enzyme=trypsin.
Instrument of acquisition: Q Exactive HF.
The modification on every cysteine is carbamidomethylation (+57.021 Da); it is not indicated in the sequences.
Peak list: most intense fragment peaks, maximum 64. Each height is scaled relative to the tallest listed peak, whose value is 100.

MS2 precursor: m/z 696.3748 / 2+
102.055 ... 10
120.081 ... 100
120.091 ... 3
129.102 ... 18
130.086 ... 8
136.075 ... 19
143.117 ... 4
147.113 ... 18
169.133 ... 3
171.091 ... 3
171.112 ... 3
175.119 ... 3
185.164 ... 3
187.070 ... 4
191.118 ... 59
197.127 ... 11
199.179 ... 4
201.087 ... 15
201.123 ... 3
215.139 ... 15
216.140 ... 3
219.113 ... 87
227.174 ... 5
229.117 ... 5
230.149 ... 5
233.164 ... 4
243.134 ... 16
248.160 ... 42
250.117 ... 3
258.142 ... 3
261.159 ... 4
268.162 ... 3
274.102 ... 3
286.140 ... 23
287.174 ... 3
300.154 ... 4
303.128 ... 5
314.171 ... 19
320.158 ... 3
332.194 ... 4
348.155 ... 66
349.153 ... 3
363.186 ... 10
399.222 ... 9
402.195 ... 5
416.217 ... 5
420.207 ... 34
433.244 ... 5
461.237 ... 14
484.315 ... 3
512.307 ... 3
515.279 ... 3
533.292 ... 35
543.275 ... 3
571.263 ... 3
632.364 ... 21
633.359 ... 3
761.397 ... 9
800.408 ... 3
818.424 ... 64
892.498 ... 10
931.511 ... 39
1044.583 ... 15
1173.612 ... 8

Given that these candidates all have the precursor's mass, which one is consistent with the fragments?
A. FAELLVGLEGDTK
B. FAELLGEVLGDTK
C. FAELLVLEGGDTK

B, sequence FAELLGEVLGDTK.

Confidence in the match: high, 99%
Peak identities: 147.113 y1, 248.160 y2, 363.186 y3, 420.207 y4, 533.292 y5, 632.364 y6, 761.397 y7, 818.424 y8, 931.511 y9, 1044.583 y10, 219.113 b2, 348.155 b3, 461.237 b4, 129.102 y1-H2O, 130.086 y1-NH3, 230.149 y2-H2O, 402.195 y4-H2O, 515.279 y5-H2O, 800.408 y8-H2O, 191.118 a2, 320.158 a3, 433.244 a4, 143.117 int(LG-CO), 171.112 int(LG), 187.070 int(GE), 199.179 int(LL-CO), 201.087 int(AE), 201.123 int(EV-CO), 215.139 int(EL-CO), 227.174 int(LL), 229.117 int(EV), 243.134 int(EL), 274.102 int(GDT), 286.140 int(GEV), 300.154 int(LGE), 314.171 int(AEL), 399.222 int(LGEV), 102.055 imm E, 120.081 imm F, 216.140 int(EL-CO) isotope, 349.153 b3 isotope, 633.359 y6 isotope